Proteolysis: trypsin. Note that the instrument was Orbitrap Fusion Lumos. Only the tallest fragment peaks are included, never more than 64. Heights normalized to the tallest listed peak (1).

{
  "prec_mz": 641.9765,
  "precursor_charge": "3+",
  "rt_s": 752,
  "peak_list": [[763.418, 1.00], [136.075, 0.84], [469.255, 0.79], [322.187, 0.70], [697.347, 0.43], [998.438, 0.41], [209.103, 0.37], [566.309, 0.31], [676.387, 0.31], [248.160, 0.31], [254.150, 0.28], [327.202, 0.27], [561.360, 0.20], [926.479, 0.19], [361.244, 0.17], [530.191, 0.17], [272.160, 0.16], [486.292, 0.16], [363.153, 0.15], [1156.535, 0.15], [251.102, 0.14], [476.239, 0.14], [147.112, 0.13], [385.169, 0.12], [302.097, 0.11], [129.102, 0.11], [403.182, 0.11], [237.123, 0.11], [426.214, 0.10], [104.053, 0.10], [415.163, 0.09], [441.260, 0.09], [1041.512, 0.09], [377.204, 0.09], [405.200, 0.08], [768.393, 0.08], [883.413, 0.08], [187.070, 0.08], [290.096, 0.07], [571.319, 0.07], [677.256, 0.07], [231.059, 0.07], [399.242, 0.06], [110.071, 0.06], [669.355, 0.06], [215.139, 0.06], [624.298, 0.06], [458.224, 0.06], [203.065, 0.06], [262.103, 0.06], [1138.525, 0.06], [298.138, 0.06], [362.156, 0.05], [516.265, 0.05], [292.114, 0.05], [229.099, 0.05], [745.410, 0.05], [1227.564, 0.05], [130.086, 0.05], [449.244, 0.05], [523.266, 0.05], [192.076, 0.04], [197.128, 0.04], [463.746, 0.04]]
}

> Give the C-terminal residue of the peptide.
It is lysine (K).

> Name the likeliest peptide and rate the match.
AHIFPMADDYSDSLITK
Reliability: confident

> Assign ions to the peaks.
m/z 104.053: Imm-M
m/z 110.071: Imm-H
m/z 129.102: y1-18
m/z 130.086: y1-17
m/z 136.075: Imm-Y
m/z 147.112: y1
m/z 187.070: int AD
m/z 197.128: int IT-18
m/z 203.065: int SD
m/z 209.103: b2
m/z 215.139: int IT
m/z 229.099: int PM
m/z 231.059: int DD
m/z 248.160: y2
m/z 251.102: int YS
m/z 290.096: int SDS
m/z 302.097: int ADD
m/z 322.187: b3
m/z 361.244: y3
m/z 403.182: int SDSL
m/z 415.163: int PMAD
m/z 441.260: a4
m/z 463.746: y8^2
m/z 469.255: b4
m/z 530.191: int PMADD
m/z 561.360: y5
m/z 566.309: b5
m/z 669.355: a6
m/z 676.387: y6
m/z 697.347: b6
m/z 745.410: y7-18
m/z 763.418: y7
m/z 883.413: b8
m/z 926.479: y8
m/z 998.438: b9
m/z 1041.512: y9
m/z 1138.525: y10-18
m/z 1156.535: y10
m/z 1227.564: y11

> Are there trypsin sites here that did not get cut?
Missed cleavages: none.

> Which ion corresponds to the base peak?
m/z 763.418 corresponds to y7, i.e. the last 7 residues (SDSLITK), charge 1+.

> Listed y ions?
y1, y2, y3, y5, y6, y7, y8, y9, y10 and y11.